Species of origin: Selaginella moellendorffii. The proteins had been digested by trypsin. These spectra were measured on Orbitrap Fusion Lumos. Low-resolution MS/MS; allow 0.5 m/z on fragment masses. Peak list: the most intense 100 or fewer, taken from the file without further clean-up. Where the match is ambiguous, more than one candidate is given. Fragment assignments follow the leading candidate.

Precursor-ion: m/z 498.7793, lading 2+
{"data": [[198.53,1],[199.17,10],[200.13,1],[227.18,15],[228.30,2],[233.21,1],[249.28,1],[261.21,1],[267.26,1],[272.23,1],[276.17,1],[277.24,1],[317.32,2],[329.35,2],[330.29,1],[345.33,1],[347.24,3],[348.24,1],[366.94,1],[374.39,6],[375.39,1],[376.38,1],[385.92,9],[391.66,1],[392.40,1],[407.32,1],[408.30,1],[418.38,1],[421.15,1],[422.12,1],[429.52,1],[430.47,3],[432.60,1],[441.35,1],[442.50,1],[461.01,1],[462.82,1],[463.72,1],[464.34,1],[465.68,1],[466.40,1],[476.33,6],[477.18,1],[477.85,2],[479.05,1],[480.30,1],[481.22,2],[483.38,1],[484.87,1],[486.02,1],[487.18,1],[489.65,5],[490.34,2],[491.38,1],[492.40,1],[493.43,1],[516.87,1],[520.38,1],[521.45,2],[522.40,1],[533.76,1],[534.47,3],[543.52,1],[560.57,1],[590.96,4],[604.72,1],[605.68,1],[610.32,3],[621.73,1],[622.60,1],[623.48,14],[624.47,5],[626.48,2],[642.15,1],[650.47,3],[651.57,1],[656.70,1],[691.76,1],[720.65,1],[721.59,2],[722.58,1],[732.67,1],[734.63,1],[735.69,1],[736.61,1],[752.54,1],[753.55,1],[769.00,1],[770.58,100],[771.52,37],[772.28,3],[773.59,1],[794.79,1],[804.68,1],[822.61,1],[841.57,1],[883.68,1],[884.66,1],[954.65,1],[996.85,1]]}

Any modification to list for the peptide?
No modification to report.

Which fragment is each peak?
199.17: a2 | 227.18: b2 | 329.35: y3-H2O | 347.24: y3 | 374.39: b3 | 375.39: b3 isotope | 385.92: y6 2+ | 476.33: y4 | 477.18: y4 isotope | 521.45: b4 | 522.40: b4 isotope | 623.48: y5 | 624.47: y5 isotope | 650.47: b5 | 651.57: b5 isotope | 770.58: y6 | 771.52: y6 isotope

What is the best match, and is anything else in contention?
LIFFEATR - 99%

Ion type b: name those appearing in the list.
b2, b3, b4 and b5.

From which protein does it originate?
Mitochondrial import receptor subunit TOM20 (SELMODRAFT_168603, D8R6Z2), residues 10 to 17 (not unique: other genes encoding it, 1).

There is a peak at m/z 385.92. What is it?
m/z 385.92: y6 2+, the last 6 residues (FFEATR), charge 2+.

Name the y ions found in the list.
y3, y4, y5 and y6.